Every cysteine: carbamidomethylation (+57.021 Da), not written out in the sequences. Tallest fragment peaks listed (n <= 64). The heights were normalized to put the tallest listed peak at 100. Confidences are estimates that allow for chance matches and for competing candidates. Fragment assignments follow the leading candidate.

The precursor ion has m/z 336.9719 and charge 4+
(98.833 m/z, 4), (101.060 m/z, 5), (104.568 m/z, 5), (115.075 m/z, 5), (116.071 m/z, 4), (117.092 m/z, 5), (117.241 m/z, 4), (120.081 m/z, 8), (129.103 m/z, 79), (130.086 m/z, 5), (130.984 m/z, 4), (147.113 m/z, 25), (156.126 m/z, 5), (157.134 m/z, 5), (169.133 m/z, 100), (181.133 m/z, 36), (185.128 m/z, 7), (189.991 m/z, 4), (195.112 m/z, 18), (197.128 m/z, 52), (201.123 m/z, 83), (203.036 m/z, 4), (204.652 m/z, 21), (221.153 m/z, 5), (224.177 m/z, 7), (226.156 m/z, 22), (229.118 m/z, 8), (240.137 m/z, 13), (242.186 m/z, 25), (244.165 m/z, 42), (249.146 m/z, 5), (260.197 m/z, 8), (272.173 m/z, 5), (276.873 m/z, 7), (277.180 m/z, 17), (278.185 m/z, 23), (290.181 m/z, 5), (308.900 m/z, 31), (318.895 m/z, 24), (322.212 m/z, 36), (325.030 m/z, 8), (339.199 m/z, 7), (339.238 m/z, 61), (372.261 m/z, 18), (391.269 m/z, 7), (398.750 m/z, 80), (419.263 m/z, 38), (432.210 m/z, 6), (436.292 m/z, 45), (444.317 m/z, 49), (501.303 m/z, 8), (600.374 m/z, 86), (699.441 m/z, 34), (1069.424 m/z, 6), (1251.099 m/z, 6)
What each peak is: 147.113 [y1], 244.165 [y2], 372.261 [y3], 501.303 [y4], 600.374 [y5], 699.441 [y6], 398.750 [y7++], 242.186 [b2], 339.238 [b3], 436.292 [b4], 129.103 [y1-H2O], 130.086 [y1-NH3], 226.156 [y2-H2O], 224.177 [b2-H2O], 322.212 [b3-NH3], 419.263 [b4-NH3], 169.133 [internal-PV-CO], 195.112 [internal-PP], 197.128 [internal-PV], 201.123 [internal-VE-CO], 229.118 [internal-VE]
Rank 1: KLPPLPVVEKPK
Conf.: 0.99
Lower-ranked matches: none in contention
Chemical formula: C65H113N15O15
Theoretical neutral mass: 1343.8541 Da
Precursor mass error: +3.3 ppm
Measured neutral mass: 1343.858 Da

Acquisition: Origin (species): Homo sapiens. Recorded for this sample: strain: HEK293T; material: cells. The digest was prepared with trypsin. Fragmentation = HCD.